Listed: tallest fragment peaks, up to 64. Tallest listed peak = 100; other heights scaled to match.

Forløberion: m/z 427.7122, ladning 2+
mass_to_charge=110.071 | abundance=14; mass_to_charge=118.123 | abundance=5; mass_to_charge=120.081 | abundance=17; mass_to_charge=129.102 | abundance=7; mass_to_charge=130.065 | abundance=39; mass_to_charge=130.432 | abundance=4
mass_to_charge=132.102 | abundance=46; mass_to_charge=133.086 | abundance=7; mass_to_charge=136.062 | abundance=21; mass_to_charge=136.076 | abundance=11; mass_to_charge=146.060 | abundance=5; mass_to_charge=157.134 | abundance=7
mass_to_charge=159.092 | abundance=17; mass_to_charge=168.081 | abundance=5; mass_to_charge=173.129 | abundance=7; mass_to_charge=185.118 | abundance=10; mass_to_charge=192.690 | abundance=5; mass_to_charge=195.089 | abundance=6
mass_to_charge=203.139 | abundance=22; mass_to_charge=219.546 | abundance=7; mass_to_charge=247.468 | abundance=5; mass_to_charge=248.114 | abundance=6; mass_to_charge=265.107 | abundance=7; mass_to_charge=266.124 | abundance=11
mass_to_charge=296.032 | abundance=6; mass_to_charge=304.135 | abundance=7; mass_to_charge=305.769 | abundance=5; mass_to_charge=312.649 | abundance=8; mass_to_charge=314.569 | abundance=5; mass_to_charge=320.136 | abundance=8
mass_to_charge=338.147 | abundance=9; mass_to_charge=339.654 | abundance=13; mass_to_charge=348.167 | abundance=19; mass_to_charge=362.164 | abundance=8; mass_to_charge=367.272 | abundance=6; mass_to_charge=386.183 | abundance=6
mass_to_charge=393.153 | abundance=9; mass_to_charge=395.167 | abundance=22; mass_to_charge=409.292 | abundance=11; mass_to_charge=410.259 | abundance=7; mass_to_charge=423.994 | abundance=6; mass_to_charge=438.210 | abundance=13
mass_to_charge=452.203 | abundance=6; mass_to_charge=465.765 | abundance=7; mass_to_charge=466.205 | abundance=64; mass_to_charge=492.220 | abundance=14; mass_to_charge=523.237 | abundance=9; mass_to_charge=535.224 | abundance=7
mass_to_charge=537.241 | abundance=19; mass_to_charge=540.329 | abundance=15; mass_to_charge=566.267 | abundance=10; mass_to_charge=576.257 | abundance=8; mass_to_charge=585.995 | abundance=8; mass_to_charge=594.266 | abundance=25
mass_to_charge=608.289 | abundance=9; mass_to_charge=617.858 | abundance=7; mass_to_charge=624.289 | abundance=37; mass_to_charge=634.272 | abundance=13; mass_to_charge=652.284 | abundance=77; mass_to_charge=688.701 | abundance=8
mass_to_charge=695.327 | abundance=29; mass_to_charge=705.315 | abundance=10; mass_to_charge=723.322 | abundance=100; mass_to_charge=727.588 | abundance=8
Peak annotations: 110.071 -> imm(H); 132.102 -> y1; 159.092 -> imm(W); 195.089 -> internal HG; 203.139 -> y2; 266.124 -> internal HGA; 320.136 -> b3-H2O; 338.147 -> b3; 362.164 -> b7++; 386.183 -> internal GAWA; 395.167 -> b4; 438.210 -> a5; 452.203 -> internal HGAW; 466.205 -> b5; 624.289 -> a6; 634.272 -> b6-H2O; 652.284 -> b6; 695.327 -> a7; 705.315 -> b7-H2O; 723.322 -> b7
Suggested sequence: AEHGAWAL
How sure: 0.98
Modifications: none | Elemental formula: C39H55N11O11 | Cleavages seen: 5 of 7 | Protein: Cyclic AMP-responsive element-binding protein 3-like protein 1 (CREB3L1, Q96BA8)

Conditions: The biological source of the sample is Homo sapiens. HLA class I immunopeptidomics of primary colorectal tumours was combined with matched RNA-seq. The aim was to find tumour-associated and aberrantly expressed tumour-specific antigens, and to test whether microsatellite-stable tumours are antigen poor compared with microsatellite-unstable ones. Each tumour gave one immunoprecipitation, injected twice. Proteolytic digestion was not part of the sample preparation. Acquisition was done on Orbitrap Ascend.